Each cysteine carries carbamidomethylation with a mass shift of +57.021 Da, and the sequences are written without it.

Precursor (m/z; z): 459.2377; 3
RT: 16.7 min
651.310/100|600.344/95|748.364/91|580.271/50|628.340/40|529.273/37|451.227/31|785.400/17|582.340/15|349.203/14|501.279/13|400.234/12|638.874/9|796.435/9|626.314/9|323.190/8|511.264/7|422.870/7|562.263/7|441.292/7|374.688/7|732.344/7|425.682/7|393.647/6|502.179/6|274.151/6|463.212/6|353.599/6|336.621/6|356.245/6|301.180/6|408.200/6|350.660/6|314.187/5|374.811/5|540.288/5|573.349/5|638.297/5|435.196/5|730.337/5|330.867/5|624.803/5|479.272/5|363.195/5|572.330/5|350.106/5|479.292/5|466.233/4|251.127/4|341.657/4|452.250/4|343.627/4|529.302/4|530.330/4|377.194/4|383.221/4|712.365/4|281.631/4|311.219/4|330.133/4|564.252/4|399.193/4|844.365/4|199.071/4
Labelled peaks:
651.31	y5
600.34	a5
748.36	y6
580.27	y4
628.34	b5
529.27	b4
451.23	y3
501.28	a4
400.23	b3
796.44	b7
511.26	b4-H2O
562.26	y4-H2O
374.69	y6²⁺
363.20	b6²⁺
281.63	y4-H2O²⁺
Assignment: RKDEVPAEEFR
Estimated probability: 99%
Calculated mass: 1374.6892 Da
Precursor error: +1.5 ppm
Share of listed intensity explained: 63%
Source protein: Isoleucine--tRNA ligase (ileS, Q9AAA5)
Location: 128-138
Taxon: Caulobacter vibrioides
Stretches of unproven order: R1-D3, E9-R11

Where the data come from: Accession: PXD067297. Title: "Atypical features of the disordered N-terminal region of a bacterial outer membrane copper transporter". This sample is of Caulobacter vibrioides NA1000 origin. Experimental condition: strain: NA1000; medium: PYE. The digest was prepared with trypsin. Instrument used: timsTOF Pro.